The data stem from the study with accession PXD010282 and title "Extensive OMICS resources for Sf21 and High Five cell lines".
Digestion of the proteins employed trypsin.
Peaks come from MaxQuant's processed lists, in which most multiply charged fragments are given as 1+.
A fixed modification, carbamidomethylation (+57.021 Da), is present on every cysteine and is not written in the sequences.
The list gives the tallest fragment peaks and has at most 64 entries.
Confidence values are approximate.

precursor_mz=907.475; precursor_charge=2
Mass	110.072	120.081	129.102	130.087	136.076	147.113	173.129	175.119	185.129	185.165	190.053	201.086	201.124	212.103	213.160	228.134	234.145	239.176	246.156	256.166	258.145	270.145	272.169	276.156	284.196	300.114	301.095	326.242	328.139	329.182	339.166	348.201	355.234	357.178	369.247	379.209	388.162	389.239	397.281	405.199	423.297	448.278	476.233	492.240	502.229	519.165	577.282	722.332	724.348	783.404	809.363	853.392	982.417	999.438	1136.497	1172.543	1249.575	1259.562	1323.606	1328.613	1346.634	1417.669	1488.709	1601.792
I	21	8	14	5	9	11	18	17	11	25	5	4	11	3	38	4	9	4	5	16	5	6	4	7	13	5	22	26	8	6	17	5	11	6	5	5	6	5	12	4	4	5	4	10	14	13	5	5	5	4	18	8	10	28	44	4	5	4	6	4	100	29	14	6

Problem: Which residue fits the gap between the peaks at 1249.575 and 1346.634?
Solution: Gap 97.059: proline (P), residue mass 97.053.

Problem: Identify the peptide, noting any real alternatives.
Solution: LVLAAPLHW[Trp->Kynurenin]STESTER (0.90)

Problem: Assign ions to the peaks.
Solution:
110.072	imm(H)
175.119	y(1)
185.129	int. LA
185.165	a(2)
213.160	b(2)
256.166	int. LAA
284.196	int. VLA
326.242	b(3)
328.139	int. HW[Trp->Kynurenin]
348.201	int. PLH
355.234	int. VLAA
397.281	b(4)
492.240	y(4)
722.332	y(6)
809.363	y(7)
982.417	y(8)-NH3
999.438	y(8)
1136.497	y(9)
1249.575	y(10)
1328.613	y(11)-H2O
1346.634	y(11)
1417.669	y(12)
1488.709	y(13)
1601.792	y(14)

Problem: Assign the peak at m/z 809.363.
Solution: Assignment for m/z 809.363: y(7), i.e. the last 7 residues (STESTER), charge 1+.

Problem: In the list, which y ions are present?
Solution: y1, y4, y6, y7, y8, y9, y10, y11, y12, y13 and y14.

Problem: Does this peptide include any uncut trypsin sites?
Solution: Count: 0.

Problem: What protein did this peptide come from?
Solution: Heat shock 70 kDa protein 14 (SFRICE019243.2, A0A2H1WS87, Spodoptera frugiperda), residues 139 to 154.